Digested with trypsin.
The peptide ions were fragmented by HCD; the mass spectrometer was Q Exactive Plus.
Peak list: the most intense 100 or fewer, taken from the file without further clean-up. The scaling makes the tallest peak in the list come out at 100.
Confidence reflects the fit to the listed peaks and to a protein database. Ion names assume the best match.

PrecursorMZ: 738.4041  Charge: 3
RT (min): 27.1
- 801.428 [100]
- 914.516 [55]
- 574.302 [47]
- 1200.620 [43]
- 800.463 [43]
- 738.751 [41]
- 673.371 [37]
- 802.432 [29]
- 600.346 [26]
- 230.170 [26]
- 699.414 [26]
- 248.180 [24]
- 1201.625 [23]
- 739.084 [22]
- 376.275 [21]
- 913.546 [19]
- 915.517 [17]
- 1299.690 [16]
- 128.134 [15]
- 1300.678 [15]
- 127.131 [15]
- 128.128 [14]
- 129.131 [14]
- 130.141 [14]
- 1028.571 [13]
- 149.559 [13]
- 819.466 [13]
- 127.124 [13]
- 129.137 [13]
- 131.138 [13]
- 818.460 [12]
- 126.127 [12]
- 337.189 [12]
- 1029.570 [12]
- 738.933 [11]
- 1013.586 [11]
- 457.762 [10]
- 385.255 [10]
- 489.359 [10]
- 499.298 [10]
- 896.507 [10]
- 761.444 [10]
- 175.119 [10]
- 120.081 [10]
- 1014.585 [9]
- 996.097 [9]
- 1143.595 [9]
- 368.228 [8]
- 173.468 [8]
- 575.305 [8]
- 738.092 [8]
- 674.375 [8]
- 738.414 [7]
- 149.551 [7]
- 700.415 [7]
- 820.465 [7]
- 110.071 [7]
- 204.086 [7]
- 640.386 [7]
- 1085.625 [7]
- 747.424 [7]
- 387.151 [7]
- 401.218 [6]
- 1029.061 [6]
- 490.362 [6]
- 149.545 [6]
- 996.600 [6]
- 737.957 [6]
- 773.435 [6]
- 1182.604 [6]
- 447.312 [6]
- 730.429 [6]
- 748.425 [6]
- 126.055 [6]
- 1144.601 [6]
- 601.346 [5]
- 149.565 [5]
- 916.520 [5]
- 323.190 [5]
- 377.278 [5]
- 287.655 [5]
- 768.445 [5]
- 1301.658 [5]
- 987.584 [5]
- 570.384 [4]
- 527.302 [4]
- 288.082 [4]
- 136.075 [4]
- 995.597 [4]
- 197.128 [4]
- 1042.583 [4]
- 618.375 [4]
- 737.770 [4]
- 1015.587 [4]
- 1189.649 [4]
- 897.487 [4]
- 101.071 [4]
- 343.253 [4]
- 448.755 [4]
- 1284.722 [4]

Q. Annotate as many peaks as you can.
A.
175.119	y1 +R
385.255	y3 +PL
499.298	y4 +N
600.346	y5 +T
699.414	y6 +V
800.463	y7 +T
913.546	y8 +L
1028.571	y9 +D
1143.595	y10 +D
1200.620	y11 +G
1299.690	y12 +V
574.302	b3 +(tmt)-TQD
673.371	b4 +V
801.428	b5 +Q
914.516	b6 +I
1013.586	b7 +V
368.228	y3-NH3
1182.604	y11-H2O
896.507	b6-H2O
897.487	b6-NH3
773.435	a5
288.082	internal GDD
387.151	internal VGDD
101.071	Q immonium
230.170	cleaved tag
126.127	tag reporter
127.124	tag reporter
127.131	tag reporter
128.128	tag reporter
128.134	tag reporter
129.131	tag reporter
129.137	tag reporter
130.141	tag reporter
131.138	tag reporter
575.305	b3 13C
601.346	y5 13C
674.375	b4 13C
700.415	y6 13C
802.432	b5 13C
915.517	b6 13C
916.520	b6 13C2
1014.585	b7 13C
1015.587	b7 13C2
1029.570	y9 13C
1144.601	y10 13C
1201.625	y11 13C

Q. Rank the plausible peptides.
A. (tmt)-TQDVQIVGDDLTVTNPLR 99%

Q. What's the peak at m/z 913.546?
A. The peak at m/z 913.546 is the ion y8, which here means the last 8 residues (LTVTNPLR), charge 1+.

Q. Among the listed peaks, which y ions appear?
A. y1, y3, y4, y5, y6, y7, y8, y9, y10, y11 and y12.

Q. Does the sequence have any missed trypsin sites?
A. There are none.

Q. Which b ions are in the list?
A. b3, b4, b5, b6 and b7.